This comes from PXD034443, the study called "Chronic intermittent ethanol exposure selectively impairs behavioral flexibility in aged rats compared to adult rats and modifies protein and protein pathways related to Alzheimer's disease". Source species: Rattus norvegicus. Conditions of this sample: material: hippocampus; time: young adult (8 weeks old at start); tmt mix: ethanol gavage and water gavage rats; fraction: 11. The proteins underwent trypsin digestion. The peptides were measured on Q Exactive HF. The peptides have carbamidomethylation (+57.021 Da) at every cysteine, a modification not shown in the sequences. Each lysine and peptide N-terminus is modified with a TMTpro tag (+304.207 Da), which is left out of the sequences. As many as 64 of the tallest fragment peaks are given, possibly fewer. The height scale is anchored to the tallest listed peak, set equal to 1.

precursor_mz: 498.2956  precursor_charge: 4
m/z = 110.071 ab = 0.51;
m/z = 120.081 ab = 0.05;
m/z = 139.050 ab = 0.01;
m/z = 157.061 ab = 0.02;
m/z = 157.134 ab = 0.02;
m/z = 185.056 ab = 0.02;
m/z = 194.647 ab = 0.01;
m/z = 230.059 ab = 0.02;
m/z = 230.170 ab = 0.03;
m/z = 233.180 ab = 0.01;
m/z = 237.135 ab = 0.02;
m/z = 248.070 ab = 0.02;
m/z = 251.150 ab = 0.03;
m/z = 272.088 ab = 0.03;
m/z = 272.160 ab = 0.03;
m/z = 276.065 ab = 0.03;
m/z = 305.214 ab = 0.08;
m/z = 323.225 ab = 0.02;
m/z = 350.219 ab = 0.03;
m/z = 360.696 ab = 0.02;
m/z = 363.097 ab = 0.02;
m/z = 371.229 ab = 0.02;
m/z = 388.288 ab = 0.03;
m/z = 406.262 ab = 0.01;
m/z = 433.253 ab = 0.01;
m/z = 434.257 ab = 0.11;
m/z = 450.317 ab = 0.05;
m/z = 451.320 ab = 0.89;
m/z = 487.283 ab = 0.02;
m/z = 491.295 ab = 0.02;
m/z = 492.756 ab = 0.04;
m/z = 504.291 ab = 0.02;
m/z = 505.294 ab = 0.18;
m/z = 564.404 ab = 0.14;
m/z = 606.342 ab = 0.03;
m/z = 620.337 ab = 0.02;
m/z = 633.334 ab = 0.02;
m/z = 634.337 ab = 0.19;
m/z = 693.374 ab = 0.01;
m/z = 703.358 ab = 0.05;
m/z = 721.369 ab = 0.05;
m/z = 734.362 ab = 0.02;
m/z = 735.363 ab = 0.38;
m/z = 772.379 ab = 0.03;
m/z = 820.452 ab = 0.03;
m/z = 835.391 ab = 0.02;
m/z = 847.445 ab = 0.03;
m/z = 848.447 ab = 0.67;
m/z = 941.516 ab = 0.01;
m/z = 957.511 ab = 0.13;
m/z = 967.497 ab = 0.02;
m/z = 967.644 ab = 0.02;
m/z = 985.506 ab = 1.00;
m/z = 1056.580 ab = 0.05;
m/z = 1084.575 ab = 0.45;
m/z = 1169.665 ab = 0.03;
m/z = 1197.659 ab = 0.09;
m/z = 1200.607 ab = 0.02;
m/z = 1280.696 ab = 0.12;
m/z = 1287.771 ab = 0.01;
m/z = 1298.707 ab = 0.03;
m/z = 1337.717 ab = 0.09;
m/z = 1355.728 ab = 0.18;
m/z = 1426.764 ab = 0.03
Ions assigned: [(985.506, "b5"), (451.320, "y1"), (848.447, "b4"), (110.071, "imm H"), (1084.575, "b6"), (735.363, "b3"), (1355.728, "b9"), (564.404, "y2"), (957.511, "a5"), (1280.696, "b8-H2O"), (1337.717, "b9-H2O"), (1197.659, "b7"), (305.214, "tag ion"), (1056.580, "a6"), (1426.764, "b10"), (350.219, "internal IHV"), (820.452, "a4"), (1169.665, "a7"), (251.150, "internal IH"), (1298.707, "b8"), (272.160, "internal ITG"), (620.337, "b2"), (491.295, "b1"), (967.497, "b5-H2O"), (371.229, "internal VITG"), (237.135, "internal HV")]
Hits:
- WEDIHVITGALK (0.99)
PTMs: only the fixed ones; Chemical formula: C80[13C]14H150N18[15N]4O24; Calculated monoisotopic mass: 1989.1544 Da; Error: -0.6 ppm; Bond coverage: 11 of 11; Source protein: Rho GTPase-activating protein 12 (Arhgap12, A0A8I6AN18); Position in protein: 717-728; Taxon: Rattus norvegicus; Measured neutral mass: 1989.153 Da